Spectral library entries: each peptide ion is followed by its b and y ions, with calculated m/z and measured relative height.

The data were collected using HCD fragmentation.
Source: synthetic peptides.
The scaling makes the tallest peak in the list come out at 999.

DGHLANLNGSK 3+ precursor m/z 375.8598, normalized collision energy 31
mz 147.113 abund 425 y1 / mz 203.108 abund 14 y4²⁺ / mz 234.145 abund 243 y2 / mz 247.622 abund 13 b5²⁺ / mz 291.166 abund 750 y3
mz 304.643 abund 28 b6²⁺ / mz 310.115 abund 999 b3 / mz 405.209 abund 733 y4 / mz 423.199 abund 538 b4 / mz 494.236 abund 599 b5
mz 518.293 abund 126 y5 / mz 608.279 abund 611 b6 / mz 632.336 abund 52 y6 / mz 703.373 abund 24 y7 / mz 721.363 abund 77 b7

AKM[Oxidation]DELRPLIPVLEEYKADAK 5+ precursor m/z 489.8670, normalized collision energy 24
mz 147.113 abund 40 y1 / mz 200.139 abund 44 b2 / mz 218.150 abund 173 y2 / mz 348.190 abund 79 y6²⁺ / mz 357.527 abund 11 b9³⁺
mz 404.214 abund 29 y4 / mz 412.711 abund 15 y7²⁺ / mz 421.559 abund 510 y11³⁺ / mz 427.573 abund 13 b11³⁺ / mz 430.718 abund 25 b7²⁺
mz 477.232 abund 54 y8²⁺ / mz 479.245 abund 35 b8²⁺ / mz 532.309 abund 19 y5 / mz 533.774 abund 293 y9²⁺ / mz 535.787 abund 999 b9²⁺
mz 583.309 abund 121 y10²⁺ / mz 584.318 abund 25 b15³⁺ / mz 592.329 abund 678 b10²⁺ / mz 631.835 abund 664 y11²⁺ / mz 640.855 abund 25 b11²⁺
mz 690.389 abund 57 b12²⁺ / mz 695.372 abund 19 y6 / mz 824.415 abund 45 y7 / mz 860.429 abund 14 b7 / mz 953.457 abund 31 y8
mz 1066.542 abund 51 y9 / mz 1070.566 abund 19 b9

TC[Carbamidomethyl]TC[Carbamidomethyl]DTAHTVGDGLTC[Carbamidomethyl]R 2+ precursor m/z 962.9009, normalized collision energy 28
mz 175.119 abund 60 y1 / mz 262.086 abund 140 b2 / mz 335.150 abund 48 y2 / mz 363.133 abund 46 b3 / mz 436.197 abund 133 y3
mz 549.281 abund 48 y4 / mz 606.303 abund 999 y5 / mz 638.191 abund 184 b5 / mz 644.309 abund 68 y12²⁺ / mz 721.330 abund 59 y6
mz 778.351 abund 861 y7 / mz 781.838 abund 150 y14²⁺ / mz 810.276 abund 67 b7 / mz 832.362 abund 443 y15²⁺ / mz 877.420 abund 522 y8
mz 912.377 abund 146 y16²⁺ / mz 947.335 abund 406 b8 / mz 978.467 abund 738 y9 / mz 1048.382 abund 229 b9 / mz 1115.526 abund 661 y10
mz 1147.451 abund 337 b10 / mz 1186.563 abund 240 y11 / mz 1287.611 abund 215 y12 / mz 1319.499 abund 493 b12 / mz 1402.638 abund 103 y13
mz 1489.605 abund 51 b14

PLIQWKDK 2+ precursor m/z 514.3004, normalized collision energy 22
mz 147.113 abund 169 y1 / mz 211.144 abund 591 b2 / mz 262.140 abund 200 y2 / mz 324.228 abund 243 b3 / mz 390.235 abund 48 y3
mz 409.232 abund 94 y6²⁺ / mz 441.248 abund 53 b7²⁺ / mz 452.287 abund 150 b4 / mz 465.774 abund 135 y7²⁺ / mz 576.314 abund 202 y4
mz 638.366 abund 29 b5 / mz 704.373 abund 388 y5 / mz 766.461 abund 100 b6 / mz 817.457 abund 999 y6 / mz 881.488 abund 175 b7
mz 930.541 abund 247 y7

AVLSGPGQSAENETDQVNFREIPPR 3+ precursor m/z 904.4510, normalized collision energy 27
mz 171.113 abund 390 b2 / mz 175.119 abund 34 y1 / mz 284.197 abund 232 b3 / mz 369.224 abund 102 y3 / mz 371.229 abund 102 b4
mz 428.250 abund 58 b5 / mz 457.764 abund 20 y7²⁺ / mz 482.309 abund 42 y4 / mz 514.785 abund 42 y8²⁺ / mz 525.303 abund 17 b6
mz 564.320 abund 40 y9²⁺ / mz 628.349 abund 223 y10²⁺ / mz 685.862 abund 22 y11²⁺ / mz 710.383 abund 45 b8 / mz 736.386 abund 79 y12²⁺
mz 797.415 abund 17 b9 / mz 800.908 abund 101 y13²⁺ / mz 857.929 abund 226 y14²⁺ / mz 922.450 abund 242 y15²⁺ / mz 957.969 abund 377 y16²⁺
mz 1001.485 abund 999 y17²⁺ / mz 1065.514 abund 165 y18²⁺ / mz 1094.025 abund 216 y19²⁺ / mz 1142.551 abund 926 y20²⁺ / mz 1171.062 abund 775 y21²⁺
mz 1172.064 abund 677 b22²⁺ / mz 1214.578 abund 859 y22²⁺ / mz 1220.591 abund 23 b23²⁺ / mz 1255.691 abund 76 y10 / mz 1271.120 abund 240 y23²⁺

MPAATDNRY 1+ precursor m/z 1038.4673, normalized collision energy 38
mz 229.101 abund 160 b2 / mz 300.138 abund 530 b3 / mz 338.182 abund 111 y2 / mz 371.175 abund 130 b4 / mz 452.225 abund 999 y3
mz 587.249 abund 121 b6 / mz 857.393 abund 187 b8 / mz 907.427 abund 54 y8

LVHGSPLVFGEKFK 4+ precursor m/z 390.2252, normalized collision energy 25
mz 147.113 abund 55 y1 / mz 175.613 abund 17 b3²⁺ / mz 204.124 abund 6 b4²⁺ / mz 211.642 abund 7 y3²⁺ / mz 213.160 abund 84 b2
mz 247.640 abund 89 b5²⁺ / mz 285.497 abund 20 y7³⁺ / mz 294.181 abund 82 y2 / mz 296.166 abund 521 b6²⁺ / mz 304.674 abund 82 y5²⁺
mz 350.219 abund 72 b3 / mz 352.708 abund 47 b7²⁺ / mz 355.543 abund 513 y9³⁺ / mz 378.208 abund 744 y6²⁺ / mz 384.553 abund 5 y10³⁺
mz 402.242 abund 17 b8²⁺ / mz 407.240 abund 48 b4 / mz 422.276 abund 98 y3 / mz 427.742 abund 630 y7²⁺ / mz 449.247 abund 165 y12³⁺
mz 471.263 abund 6 b13³⁺ / mz 482.270 abund 269 y13³⁺ / mz 484.284 abund 178 y8²⁺ / mz 494.272 abund 568 b5 / mz 532.811 abund 286 y9²⁺
mz 551.319 abund 78 y4 / mz 576.327 abund 6 y10²⁺ / mz 591.325 abund 412 b6 / mz 604.837 abund 100 y11²⁺ / mz 608.340 abund 999 y5
mz 673.367 abund 23 y12²⁺ / mz 704.409 abund 288 b7 / mz 755.409 abund 902 y6 / mz 803.477 abund 26 b8 / mz 854.477 abund 184 y7
mz 967.561 abund 35 y8

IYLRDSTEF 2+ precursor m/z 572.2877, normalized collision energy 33
mz 166.086 abund 999 y1 / mz 277.155 abund 221 b2 / mz 295.129 abund 32 y2 / mz 546.340 abund 64 b4 / mz 661.367 abund 69 b5
mz 748.399 abund 135 b6 / mz 754.337 abund 165 y6 / mz 849.446 abund 503 b7 / mz 867.421 abund 974 y7 / mz 978.489 abund 877 b8
mz 1030.484 abund 533 y8